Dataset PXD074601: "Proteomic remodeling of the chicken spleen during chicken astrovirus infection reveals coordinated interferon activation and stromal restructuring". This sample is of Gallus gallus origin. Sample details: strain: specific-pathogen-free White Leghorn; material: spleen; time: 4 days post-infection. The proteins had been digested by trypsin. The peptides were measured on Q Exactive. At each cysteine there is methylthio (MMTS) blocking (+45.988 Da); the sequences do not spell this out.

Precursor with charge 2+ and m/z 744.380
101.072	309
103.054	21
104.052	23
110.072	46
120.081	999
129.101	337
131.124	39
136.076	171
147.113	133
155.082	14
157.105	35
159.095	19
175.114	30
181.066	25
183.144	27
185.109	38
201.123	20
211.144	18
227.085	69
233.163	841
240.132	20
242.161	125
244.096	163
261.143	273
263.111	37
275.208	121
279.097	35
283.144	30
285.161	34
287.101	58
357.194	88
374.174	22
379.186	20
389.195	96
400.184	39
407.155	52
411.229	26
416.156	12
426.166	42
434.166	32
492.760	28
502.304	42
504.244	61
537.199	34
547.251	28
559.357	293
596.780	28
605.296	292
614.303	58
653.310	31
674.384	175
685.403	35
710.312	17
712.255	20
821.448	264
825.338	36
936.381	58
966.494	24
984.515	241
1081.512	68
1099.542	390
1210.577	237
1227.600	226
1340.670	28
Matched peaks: y1 +K (147.113), y2 +K (275.208), y5 +GNL (559.357), y6 +D (674.384), y7 +F (821.448), y7^2 (411.229), y8 +Y (984.515), y8^2 (492.760), y9 +D (1099.542), y10 +Q (1227.600), y10^2 (614.303), b4 (504.244), y1-H2O (129.101), y10-NH3 (1210.577), y10-H2O^2 (605.296), a2 (233.163), internal DY (279.097), internal DGN (287.101), internal DGNL (400.184), internal QDY (407.155), internal DYF (426.166), internal FDGN (434.166), imm Q (101.072), imm F (120.081), imm Y (136.076)
Plausible peptides: {"FLQDYFDGNLKK": "very high"}
Mods: none; Elemental formula: C70H102N16O20; Share of listed intensity explained: 75%; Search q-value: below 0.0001; Species: Gallus gallus; Order not shown by the fragments: F1-L2, G8-L10